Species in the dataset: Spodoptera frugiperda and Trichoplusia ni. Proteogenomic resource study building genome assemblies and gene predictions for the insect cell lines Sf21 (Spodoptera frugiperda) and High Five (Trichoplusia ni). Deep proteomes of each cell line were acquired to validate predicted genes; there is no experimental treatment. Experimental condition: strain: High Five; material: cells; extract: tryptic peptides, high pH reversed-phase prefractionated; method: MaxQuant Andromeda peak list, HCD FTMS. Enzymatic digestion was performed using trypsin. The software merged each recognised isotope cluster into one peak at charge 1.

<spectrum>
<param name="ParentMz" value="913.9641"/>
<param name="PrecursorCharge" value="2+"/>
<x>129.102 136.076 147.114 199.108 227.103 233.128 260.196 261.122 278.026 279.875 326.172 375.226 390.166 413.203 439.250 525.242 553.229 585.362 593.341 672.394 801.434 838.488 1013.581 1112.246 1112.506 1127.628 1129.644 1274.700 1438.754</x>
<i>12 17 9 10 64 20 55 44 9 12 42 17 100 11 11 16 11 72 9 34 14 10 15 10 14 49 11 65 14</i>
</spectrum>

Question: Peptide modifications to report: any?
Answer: No modifications to list.

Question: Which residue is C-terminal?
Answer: Lysine [K].

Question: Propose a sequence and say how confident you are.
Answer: YPEYFNVIESPIDLK
Certainty: 99%
Other contenders: none found

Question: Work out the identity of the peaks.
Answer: y1 = 147.114 | y2 = 260.196 | y3 = 375.226 | y5 = 585.362 | y6 = 672.394 | y7 = 801.434 | y9 = 1013.581 | y10 = 1127.628 | y11 = 1274.700 | b2 = 261.122 | b3 = 390.166 | b4 = 553.229 | y1-H2O = 129.102 | a2 = 233.128 | int PE-CO = 199.108 | int PE = 227.103 | int PID = 326.172 | int SPID = 413.203 | Imm-Y = 136.076